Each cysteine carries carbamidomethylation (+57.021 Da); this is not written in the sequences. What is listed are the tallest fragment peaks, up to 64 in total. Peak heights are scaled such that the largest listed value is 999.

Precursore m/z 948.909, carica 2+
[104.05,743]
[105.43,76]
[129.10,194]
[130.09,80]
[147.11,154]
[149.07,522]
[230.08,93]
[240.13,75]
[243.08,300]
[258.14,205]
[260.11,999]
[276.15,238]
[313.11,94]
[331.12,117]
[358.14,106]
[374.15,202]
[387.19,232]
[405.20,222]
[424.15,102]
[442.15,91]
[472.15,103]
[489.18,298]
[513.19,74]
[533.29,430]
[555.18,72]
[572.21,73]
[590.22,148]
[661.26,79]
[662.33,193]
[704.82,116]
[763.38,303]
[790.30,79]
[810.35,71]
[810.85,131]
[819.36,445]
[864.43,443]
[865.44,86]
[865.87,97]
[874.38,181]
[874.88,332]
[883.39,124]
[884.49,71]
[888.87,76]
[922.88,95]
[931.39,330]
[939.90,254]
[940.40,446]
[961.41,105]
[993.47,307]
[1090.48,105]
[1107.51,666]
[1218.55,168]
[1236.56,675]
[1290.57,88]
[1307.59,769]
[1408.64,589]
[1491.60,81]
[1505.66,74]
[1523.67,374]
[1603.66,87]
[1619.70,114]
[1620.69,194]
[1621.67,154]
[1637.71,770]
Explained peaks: 147.11 = y_1 +K | 276.15 = y_2 +E | 405.20 = y_3 +E | 533.29 = y_4 +K | 662.33 = y_5 +E | 763.38 = y_6 +T | 864.43 = y_7 +T | 993.47 = y_8 +E | 1107.51 = y_9 +N | 1236.56 = y_10 +E | 1307.59 = y_11 +A | 1408.64 = y_12 +T | 704.82 = y_12^2 | 1523.67 = y_13 +D | 1637.71 = y_14 +N | 819.36 = y_14^2 | 883.39 = y_15^2 +Q | 260.11 = b_2 +MQ | 374.15 = b_3 +N | 489.18 = b_4 +D | 590.22 = b_5 +T | 661.26 = b_6 +A | 790.30 = b_7 +E | 1621.67 = b_14 | 129.10 = y_1-18 | 130.09 = y_1-17 | 258.14 = y_2-18 | 387.19 = y_3-18 | 1218.55 = y_10-18 | 1290.57 = y_11-17 | 1505.66 = y_13-18 | 1619.70 = y_14-18 | 1620.69 = y_14-17 | 810.35 = y_14-18^2 | 810.85 = y_14-17^2 | 874.38 = y_15-18^2 | 874.88 = y_15-17^2 | 243.08 = b_2-17 | 472.15 = b_4-17 | 572.21 = b_5-18 | 1603.66 = b_14-18 | 939.90 = prec-18^2 | 940.40 = prec-17^2 | 230.08 = internal ND | 313.11 = internal NDT-18 | 331.12 = internal NDT | 358.14 = internal QND | 104.05 = imm M
Sequences that fit:
1. MQNDTAENETTEKEEK (prob. 0.99)
Theoretical neutral mass: 1895.8055 Da | Bond coverage: 15 of 15 | Precursor neutral mass: 1895.803 Da | Order not fixed by the main ion series: none

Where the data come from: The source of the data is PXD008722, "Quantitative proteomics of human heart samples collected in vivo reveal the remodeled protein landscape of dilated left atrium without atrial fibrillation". Taxon: Homo sapiens. Tissue homogenized, TCA precipitated, reduced/alkylated, Lys-C/trypsin in-solution digest, C18 SepPak desalting, high-pH reversed-phase prefractionation into 12 fractions; nano-LC C18 1 h gradient, Q Exactive HF, positive ESI, data-dependent Top12 HCD. The sample: material: right atrium biopsy; clinical group: mitral valve regurgitation; fraction: 3. Protease: trypsin. Dissociation method: HCD.